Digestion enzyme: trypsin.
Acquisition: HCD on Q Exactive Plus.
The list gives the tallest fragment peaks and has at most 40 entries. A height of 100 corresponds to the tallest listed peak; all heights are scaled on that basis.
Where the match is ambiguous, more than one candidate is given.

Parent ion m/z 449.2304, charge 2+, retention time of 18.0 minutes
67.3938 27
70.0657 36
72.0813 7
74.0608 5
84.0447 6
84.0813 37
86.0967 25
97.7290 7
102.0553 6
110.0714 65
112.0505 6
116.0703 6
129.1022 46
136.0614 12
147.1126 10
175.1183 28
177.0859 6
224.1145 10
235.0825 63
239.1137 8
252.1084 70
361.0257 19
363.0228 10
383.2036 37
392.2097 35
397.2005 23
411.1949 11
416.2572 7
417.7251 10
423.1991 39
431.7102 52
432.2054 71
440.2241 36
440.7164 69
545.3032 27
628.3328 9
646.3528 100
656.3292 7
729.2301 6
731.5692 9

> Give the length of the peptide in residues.
Residue count: 7.

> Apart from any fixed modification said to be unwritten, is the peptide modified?
No, nothing to report.

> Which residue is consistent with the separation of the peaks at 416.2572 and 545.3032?
The spacing of 129.0460 matches glutamate (E), whose residue mass is 129.0426.

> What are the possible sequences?
NHTELQR (95%)

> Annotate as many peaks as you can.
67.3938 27 unassigned
70.0657 36 unassigned
72.0813 7 unassigned
74.0608 5 immonium T
84.0447 6 immonium E-H2O
84.0813 37 unassigned
86.0967 25 immonium L/I
97.7290 7 unassigned
102.0553 6 immonium E
110.0714 65 immonium H
112.0505 6 unassigned
116.0703 6 unassigned
129.1022 46 unassigned
136.0614 12 unassigned
147.1126 10 unassigned
175.1183 28 y1+
177.0859 6 unassigned
224.1145 10 a2+
235.0825 63 b2-NH3+
239.1137 8 internal-HT
252.1084 70 b2+
361.0257 19 unassigned
363.0228 10 unassigned
383.2036 37 y6-H2O++
392.2097 35 y6++
397.2005 23 unassigned
411.1949 11 unassigned
416.2572 7 y3+
417.7251 10 unassigned
423.1991 39 unassigned
431.7102 52 unassigned
432.2054 71 unassigned
440.2241 36 precursor-H2O++
440.7164 69 precursor-NH3++
545.3032 27 y4+
628.3328 9 y5-H2O+
646.3528 100 y5+
656.3292 7 unassigned
729.2301 6 unassigned
731.5692 9 unassigned

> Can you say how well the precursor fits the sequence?
Theory gives m/z 449.2305; the error is then -0.2 ppm.

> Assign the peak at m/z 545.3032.
For m/z 545.3032, the assignment is y4+: the last 4 residues (ELQR), charge 1+.